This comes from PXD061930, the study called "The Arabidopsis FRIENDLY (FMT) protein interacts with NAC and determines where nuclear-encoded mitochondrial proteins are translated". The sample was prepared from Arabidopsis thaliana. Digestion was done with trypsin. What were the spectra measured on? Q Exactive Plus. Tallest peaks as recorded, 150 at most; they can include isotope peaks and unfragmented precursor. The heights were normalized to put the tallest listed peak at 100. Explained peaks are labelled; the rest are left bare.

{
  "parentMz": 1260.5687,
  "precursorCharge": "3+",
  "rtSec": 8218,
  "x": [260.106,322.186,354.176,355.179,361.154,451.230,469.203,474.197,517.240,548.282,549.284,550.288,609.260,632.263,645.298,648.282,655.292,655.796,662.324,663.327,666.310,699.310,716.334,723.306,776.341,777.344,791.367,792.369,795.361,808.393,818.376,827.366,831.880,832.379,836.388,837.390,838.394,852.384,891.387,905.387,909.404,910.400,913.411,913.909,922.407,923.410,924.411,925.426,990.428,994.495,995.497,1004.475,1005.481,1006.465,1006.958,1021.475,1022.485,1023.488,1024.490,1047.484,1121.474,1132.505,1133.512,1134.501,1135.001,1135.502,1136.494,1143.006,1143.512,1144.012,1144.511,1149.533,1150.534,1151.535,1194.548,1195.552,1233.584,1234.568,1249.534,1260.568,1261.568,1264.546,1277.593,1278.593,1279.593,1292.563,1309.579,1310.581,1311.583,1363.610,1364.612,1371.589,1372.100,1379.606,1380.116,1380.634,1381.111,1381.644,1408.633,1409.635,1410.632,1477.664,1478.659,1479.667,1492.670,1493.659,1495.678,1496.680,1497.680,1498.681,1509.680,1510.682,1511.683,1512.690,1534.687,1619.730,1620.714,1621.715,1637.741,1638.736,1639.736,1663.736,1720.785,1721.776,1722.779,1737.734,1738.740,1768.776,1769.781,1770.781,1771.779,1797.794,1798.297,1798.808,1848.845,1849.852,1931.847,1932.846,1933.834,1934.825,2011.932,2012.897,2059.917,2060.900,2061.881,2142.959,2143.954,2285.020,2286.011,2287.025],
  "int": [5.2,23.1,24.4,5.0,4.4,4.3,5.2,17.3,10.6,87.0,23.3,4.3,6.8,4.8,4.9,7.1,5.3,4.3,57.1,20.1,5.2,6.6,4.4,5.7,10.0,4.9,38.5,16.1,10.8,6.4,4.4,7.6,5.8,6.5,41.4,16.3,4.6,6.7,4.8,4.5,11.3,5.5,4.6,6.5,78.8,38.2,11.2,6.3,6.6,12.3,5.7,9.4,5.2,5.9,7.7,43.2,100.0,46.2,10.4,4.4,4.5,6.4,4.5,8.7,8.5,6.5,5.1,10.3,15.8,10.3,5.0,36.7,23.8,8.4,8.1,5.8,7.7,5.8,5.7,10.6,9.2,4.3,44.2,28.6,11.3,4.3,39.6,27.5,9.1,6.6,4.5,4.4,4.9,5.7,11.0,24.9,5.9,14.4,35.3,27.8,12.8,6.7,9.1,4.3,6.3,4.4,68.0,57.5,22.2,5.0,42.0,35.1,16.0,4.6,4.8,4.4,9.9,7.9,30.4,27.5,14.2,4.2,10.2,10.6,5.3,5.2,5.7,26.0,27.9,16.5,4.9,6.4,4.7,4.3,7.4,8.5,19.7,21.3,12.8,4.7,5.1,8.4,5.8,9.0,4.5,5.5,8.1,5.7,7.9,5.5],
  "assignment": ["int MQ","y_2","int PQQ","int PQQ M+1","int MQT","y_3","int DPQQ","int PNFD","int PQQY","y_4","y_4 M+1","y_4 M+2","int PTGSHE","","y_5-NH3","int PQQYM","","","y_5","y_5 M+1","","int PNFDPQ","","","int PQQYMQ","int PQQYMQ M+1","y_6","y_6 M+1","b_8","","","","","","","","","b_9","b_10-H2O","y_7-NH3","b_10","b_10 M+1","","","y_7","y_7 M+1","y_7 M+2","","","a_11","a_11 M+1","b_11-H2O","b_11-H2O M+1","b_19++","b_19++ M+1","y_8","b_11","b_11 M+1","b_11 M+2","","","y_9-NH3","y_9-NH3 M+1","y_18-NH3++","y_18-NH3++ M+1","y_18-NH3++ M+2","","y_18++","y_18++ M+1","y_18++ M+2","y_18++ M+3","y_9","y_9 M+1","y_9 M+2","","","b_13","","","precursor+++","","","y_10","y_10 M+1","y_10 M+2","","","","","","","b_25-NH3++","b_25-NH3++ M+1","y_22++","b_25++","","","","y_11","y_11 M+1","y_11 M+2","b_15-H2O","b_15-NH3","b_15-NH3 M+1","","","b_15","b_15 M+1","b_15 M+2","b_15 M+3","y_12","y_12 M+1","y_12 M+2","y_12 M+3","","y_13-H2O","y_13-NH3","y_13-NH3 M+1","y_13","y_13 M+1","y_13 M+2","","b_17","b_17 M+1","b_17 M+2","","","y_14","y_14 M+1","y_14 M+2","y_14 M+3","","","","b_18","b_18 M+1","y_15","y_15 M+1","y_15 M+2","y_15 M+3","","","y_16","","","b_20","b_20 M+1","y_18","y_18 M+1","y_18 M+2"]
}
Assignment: SVPTGSHEGGLPNFDPQQYMQTMQQVMENPEFR, secure, 99%
Mods: none
Chemical formula: C162H243N45O54S3
Calculated mass: 3778.6814 Da
Precursor error: +0.8 ppm
Explained intensity: 81%
Bonds covered: 21 of 32
Order taken from the database: S1-E8, P12-N13, F14-D15, P16-Q17, F32-R33